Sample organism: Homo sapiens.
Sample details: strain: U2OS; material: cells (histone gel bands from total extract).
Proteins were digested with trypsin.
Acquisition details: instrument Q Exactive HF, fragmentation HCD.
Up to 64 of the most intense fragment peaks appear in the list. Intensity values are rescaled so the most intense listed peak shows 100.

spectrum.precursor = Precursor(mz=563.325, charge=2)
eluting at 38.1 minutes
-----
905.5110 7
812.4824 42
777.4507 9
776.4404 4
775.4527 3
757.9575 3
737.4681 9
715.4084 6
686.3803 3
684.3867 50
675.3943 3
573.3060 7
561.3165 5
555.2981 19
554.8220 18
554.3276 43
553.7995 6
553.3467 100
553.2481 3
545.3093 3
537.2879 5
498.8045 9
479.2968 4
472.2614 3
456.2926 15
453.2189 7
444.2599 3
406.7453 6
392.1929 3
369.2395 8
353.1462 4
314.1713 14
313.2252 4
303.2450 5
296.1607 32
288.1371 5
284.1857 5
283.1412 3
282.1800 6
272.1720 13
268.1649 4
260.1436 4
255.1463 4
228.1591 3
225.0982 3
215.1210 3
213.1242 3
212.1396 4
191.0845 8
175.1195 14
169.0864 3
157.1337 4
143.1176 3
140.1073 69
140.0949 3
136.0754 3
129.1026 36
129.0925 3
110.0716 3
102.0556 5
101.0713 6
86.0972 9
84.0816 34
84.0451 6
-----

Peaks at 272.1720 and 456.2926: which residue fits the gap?
Between the peaks lies a gap of 184.1206, matching lysine (K) with propionylation, for which the residue mass is 184.1212.

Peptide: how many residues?
Number of residues: 8.

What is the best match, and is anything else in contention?
EK(prop)KMPK(prop)PR (prob. 0.90)

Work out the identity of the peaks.
- 553.3467: y4
- 684.3867: y5
- 812.4824: y6
- 84.0816: imm K-NH3
- 296.1607: b2-H2O
- 555.2981: b4-H2O
- 456.2926: y3
- 314.1713: b2
- 175.1195: y1
- 272.1720: y2
- 498.8045: y7++
- 573.3060: b4
- 84.0451: imm E-H2O
- 406.7453: y6++
- 282.1800: int PK(prop)
- 102.0556: a1
- 255.1463: y2-NH3
- 260.1436: int KM
- 313.2252: int K(prop)K
- 545.3093: a4